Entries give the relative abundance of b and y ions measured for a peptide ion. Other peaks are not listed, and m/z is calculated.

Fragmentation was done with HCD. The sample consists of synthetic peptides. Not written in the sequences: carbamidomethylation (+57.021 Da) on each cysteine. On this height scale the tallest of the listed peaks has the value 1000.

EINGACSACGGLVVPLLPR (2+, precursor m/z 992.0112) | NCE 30
* 175.119 -> 40 "y1"
* 243.134 -> 20 "b2"
* 272.172 -> 250 "y2"
* 385.256 -> 80 "y3"
* 485.235 -> 30 "b5"
* 595.393 -> 1000 "y5"
* 694.461 -> 200 "y6"
* 793.529 -> 110 "y7"
* 906.614 -> 40 "y8"
* 963.635 -> 60 "y9"
* 1020.656 -> 190 "y10"
* 1077.409 -> 10 "b11"
* 1180.687 -> 210 "y11"
* 1251.724 -> 100 "y12"
* 1338.756 -> 110 "y13"
* 1498.787 -> 100 "y14"
* 1569.824 -> 10 "y15"
* 1626.845 -> 10 "y16"

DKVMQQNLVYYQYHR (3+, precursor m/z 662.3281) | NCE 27
* 175.119 -> 194 "y1"
* 244.129 -> 167 "b2"
* 312.178 -> 83 "y2"
* 343.198 -> 111 "b3"
* 383.685 -> 139 "y5^2"
* 422.703 -> 194 "b7^2"
* 465.217 -> 278 "y6^2"
* 474.238 -> 83 "b4"
* 475.241 -> 222 "y3"
* 479.245 -> 222 "b8^2"
* 514.751 -> 111 "y7^2"
* 528.779 -> 28 "b9^2"
* 571.293 -> 28 "y8^2"
* 602.297 -> 56 "b5"
* 603.300 -> 278 "y4"
* 628.315 -> 28 "y9^2"
* 692.344 -> 83 "y10^2"
* 730.355 -> 83 "b6"
* 756.373 -> 56 "y11^2"
* 766.363 -> 444 "y5"
* 821.893 -> 250 "y12^2"
* 844.398 -> 361 "b7"
* 871.428 -> 222 "y13^2"
* 929.426 -> 1000 "y6"
* 957.482 -> 306 "b8"
* 1028.495 -> 306 "y7"
* 1056.551 -> 194 "b9"
* 1141.579 -> 28 "y8"
* 1219.614 -> 56 "b10"

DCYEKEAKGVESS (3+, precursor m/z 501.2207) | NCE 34
* 106.050 -> 1000 "y1"
* 193.082 -> 490 "y2"
* 276.065 -> 730 "b2"
* 322.124 -> 10 "y3"
* 439.128 -> 120 "b3"
* 467.746 -> 40 "y9^2"
* 541.235 -> 90 "b9^2"
* 568.171 -> 100 "b4"
* 590.769 -> 90 "b10^2"
* 606.309 -> 30 "y6"
* 613.799 -> 50 "y11^2"
* 655.290 -> 80 "b11^2"
* 677.346 -> 40 "y7"
* 698.806 -> 70 "b12^2"
* 806.389 -> 60 "y8"
* 825.308 -> 90 "b6"
* 896.345 -> 180 "b7"
* 934.484 -> 20 "y9"
* 1024.440 -> 30 "b8"
* 1081.462 -> 20 "b9"

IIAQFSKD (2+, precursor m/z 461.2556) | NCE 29
* 227.175 -> 230 "b2"
* 262.140 -> 90 "y2"
* 298.213 -> 10 "b3"
* 349.172 -> 130 "y3"
* 496.240 -> 220 "y4"
* 624.299 -> 70 "y5"
* 695.336 -> 1000 "y6"
* 808.420 -> 210 "y7"